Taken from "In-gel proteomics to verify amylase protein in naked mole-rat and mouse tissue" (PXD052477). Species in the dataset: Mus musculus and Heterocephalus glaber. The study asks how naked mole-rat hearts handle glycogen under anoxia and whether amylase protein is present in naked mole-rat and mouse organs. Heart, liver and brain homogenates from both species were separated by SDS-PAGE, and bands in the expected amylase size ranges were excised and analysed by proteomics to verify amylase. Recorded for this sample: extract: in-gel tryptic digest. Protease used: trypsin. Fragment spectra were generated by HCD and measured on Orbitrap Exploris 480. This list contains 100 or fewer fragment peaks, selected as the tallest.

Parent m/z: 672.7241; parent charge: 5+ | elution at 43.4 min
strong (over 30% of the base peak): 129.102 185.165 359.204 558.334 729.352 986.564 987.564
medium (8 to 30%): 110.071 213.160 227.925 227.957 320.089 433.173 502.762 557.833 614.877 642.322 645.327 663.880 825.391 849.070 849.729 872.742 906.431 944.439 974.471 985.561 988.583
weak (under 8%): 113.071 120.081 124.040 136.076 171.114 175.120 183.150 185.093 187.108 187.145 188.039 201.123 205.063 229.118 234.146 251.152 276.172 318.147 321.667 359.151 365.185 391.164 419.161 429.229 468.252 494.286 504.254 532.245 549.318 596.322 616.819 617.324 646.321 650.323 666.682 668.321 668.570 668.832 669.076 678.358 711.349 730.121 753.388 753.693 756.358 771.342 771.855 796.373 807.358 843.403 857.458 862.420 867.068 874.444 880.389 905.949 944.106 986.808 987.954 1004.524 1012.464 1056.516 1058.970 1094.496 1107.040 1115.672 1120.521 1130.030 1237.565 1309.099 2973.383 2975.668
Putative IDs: {"IVIGM[Oxidation]DVAASEFYHDGKYDLDFKSPADPSR": "confident, 99%"}
Precursor mass error: +0.7 ppm
Explained intensity: 37%
From protein: phosphopyruvate hydratase (Eno2, G5CAR8)
Residues: 240-269
Species: Heterocephalus glaber
Residues whose order the peaks leave open: I1-V2, I3-M5, E11-Y13, D15-K17, Y18-D19, L20-D21, P25-D27, P28-S29
Labelled peaks:
175.120,y1
359.204,y3
642.322,y6
321.667,y6++
729.352,y7
365.185,y7++
857.458,y8
429.229,y8++
1004.524,y9
502.762,y9++
616.819,y11++
504.254,y13+++
905.949,y16++
974.471,y17++
796.373,y20+++
1237.565,y21++
825.391,y21+++
849.070,y22+++
872.742,y23+++
944.106,y25+++
213.160,b2
645.327,b6
711.349,y7-H2O
1120.521,y19-H2O++
185.165,a2
318.147,int(IGM[Oxidation])
419.161,int(GM[Oxidation]DV)
110.071,immonium H
120.081,immonium F
136.076,immonium Y
617.324,y11++ M+1
944.439,y25+++ M+1